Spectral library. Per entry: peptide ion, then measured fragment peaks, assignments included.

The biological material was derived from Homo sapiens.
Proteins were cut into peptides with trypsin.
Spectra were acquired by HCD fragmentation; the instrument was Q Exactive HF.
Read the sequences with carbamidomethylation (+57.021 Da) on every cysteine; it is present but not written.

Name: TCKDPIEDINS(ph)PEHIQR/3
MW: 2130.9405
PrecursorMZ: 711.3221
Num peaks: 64
110.0716 161 immonium H
119.0819 379
129.1026 441
136.0759 150
139.0868 146
147.1130 109
167.0817 122
175.1192 209 y1
183.1493 130
199.1808 273
202.0823 128
226.1186 115
227.0484 125
227.1756 199
262.0859 575 b2
264.1345 324
277.1639 136 y4++
289.1329 112 internal-CK
302.8637 165
303.1776 158 y2
312.1777 158
390.2119 384 y6++
416.2614 214 y3
424.7225 137 y7-H3PO4++
455.2141 157 internal-DPIE
480.2106 144 b8++
481.7439 123 y8-H3PO4++
496.2458 132
505.2078 544 b4
545.2336 155
553.3199 127 y4
579.7691 138
587.2744 114 y9++
591.9708 97
598.7366 115
628.2950 162
662.8065 745
672.6525 104
672.9883 179
677.9715 103
678.6622 402 prec-H3PO4+++
678.9965 999
705.6501 166 prec-NH3+++
765.3898 463 y13-H3PO4++
776.3982 118
779.4172 429 y6
814.3776 322 y13++
822.9031 251 y14-H3PO4++
825.3856 140
833.3674 107
843.3885 164
871.8906 99 y14++
872.3928 158 y14++ iso1
886.9502 253 y15-H3PO4++
887.4517 345 y15-H3PO4++ iso1
935.9393 137 y15++
936.4406 245 y15++ iso1
959.4146 213 b8
962.4825 192 y8-H3PO4
1060.4547 102 y8
1061.4813 186
1089.4598 130
1158.5299 220
1231.9773 103
Confidence: very high, 99%